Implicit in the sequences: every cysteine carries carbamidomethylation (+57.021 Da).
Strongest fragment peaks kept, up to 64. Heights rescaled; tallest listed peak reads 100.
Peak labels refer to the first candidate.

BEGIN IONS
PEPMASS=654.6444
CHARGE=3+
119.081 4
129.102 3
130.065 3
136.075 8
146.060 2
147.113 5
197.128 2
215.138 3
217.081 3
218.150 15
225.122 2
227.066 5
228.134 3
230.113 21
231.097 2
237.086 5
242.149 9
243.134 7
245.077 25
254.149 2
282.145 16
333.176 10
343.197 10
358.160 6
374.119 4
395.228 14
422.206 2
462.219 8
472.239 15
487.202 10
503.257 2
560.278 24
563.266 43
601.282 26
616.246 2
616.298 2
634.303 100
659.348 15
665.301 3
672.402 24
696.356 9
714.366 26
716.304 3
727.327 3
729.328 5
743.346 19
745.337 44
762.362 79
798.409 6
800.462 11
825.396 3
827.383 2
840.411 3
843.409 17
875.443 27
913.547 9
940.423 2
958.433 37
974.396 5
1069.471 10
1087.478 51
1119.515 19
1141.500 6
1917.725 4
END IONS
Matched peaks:
129.102	y1-H2O
147.113	y1
215.138	internal LE-CO
217.081	internal ED-CO
218.150	y2
225.122	internal LE-H2O
227.066	internal ED-H2O
230.113	b2
231.097	internal TE
242.149	internal QL
243.134	internal LE
245.077	internal ED
333.176	y3
343.197	b3
358.160	internal LED
374.119	internal EDE
462.219	y4
472.239	b4
487.202	internal ELED
563.266	y5
601.282	b5
616.298	y6-H2O
634.303	y6
696.356	b6-H2O
714.366	b6
745.337	y7-NH3
762.362	y7
825.396	b7-H2O
843.409	b7
875.443	y8
940.423	b8-H2O
958.433	b8
1069.471	b9-H2O
1087.478	b9
1119.515	y10
Best candidate: TQLEELEDELQATEDAK (0.99)
Chemical formula: C81H132N20O36 | Theoretical neutral mass: 1960.9113 Da | Precursor mass error: +0.0 ppm | Intensity explained: 76% | Measured neutral mass: 1960.911 Da | Residues the ladder does not order: T1-Q2

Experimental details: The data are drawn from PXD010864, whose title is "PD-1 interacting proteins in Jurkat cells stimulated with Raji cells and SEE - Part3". The sample derives from Homo sapiens. Conditions of this sample: strain: Jurkat T cells with Raji B cells; material: cell lysate; extract: Strep-Tactin affinity purification of PD-1 complexes. Enzymatic digestion was performed using trypsin. These spectra were measured on Orbitrap Fusion Lumos. These are deconvoluted peaks, so an ion of higher charge, the precursor included, can appear at its 1+ m/z.